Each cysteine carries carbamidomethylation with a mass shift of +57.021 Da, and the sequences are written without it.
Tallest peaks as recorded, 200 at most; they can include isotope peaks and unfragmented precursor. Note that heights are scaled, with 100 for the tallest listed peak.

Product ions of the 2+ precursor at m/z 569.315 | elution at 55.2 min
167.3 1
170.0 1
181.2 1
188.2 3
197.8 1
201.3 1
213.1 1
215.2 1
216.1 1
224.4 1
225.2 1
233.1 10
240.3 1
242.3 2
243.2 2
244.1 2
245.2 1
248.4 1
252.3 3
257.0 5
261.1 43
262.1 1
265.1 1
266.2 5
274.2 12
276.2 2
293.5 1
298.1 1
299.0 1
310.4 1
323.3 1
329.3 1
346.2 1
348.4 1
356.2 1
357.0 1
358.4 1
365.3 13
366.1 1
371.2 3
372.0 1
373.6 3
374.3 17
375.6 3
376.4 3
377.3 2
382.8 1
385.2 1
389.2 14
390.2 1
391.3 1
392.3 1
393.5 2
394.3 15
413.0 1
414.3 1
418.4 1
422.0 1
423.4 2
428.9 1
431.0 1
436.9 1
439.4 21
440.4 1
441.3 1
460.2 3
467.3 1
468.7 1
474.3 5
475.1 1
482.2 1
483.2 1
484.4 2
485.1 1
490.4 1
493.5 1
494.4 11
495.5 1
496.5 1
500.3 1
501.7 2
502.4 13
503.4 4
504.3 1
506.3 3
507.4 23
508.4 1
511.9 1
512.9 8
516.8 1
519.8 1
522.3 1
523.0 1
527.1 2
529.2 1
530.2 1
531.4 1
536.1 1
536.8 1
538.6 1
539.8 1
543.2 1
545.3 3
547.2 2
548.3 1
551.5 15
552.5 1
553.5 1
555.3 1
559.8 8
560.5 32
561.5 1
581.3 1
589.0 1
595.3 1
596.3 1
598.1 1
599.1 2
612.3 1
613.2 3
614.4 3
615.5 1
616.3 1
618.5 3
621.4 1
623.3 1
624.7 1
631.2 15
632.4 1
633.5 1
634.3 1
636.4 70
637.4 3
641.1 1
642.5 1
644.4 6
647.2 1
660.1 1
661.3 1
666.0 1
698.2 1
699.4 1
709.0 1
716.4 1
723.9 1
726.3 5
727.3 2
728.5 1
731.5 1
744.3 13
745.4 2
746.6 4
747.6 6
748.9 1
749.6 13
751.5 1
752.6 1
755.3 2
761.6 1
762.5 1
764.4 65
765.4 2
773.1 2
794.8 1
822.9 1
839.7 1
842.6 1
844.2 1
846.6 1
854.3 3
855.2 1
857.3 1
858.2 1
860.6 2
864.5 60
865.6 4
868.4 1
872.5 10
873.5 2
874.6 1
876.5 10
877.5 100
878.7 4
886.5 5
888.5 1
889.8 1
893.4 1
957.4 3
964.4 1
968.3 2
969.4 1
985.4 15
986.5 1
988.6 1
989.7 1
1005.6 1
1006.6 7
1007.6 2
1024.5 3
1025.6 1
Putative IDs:
1. MELQEIQLK[+6.0201]	50%
2. MEIQEIQLK[+6.0201]	50%
Leucine and isoleucine cannot be told apart here.
What each peak is, taking the likeliest candidate: 233.1 = a2; 261.1 = b2; 266.2 = y2; 374.3 = b3; 394.3 = y3; 439.4 = y7^2+; 502.4 = b4; 503.4 = b4 13C; 507.4 = y4; 508.4 = y4 13C; 560.5 = prec-18^2+; 613.2 = b5-18; 631.2 = b5; 632.4 = b5 13C; 636.4 = y5; 637.4 = y5 13C; 726.3 = b6-18; 744.3 = b6; 745.4 = b6 13C; 764.4 = y6; 765.4 = y6 13C; 872.5 = b7; 873.5 = b7 13C; 877.5 = y7; 878.7 = y7 13C; 985.4 = b8; 986.5 = b8 13C; 1006.6 = y8; 1007.6 = y8 13C

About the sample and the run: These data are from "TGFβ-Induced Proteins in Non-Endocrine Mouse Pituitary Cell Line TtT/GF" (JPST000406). Taxonomy: Mus musculus. Sample conditions: strain: TtT/GF; material: cultured cells; silac mix: vehicle (light) and TGFβ (heavy); fraction: fraction 3. For digestion, trypsin was used. Measurements were performed with LTQ Orbitrap as the instrument. Fragments were measured at unit resolution, so match them within 0.5 m/z.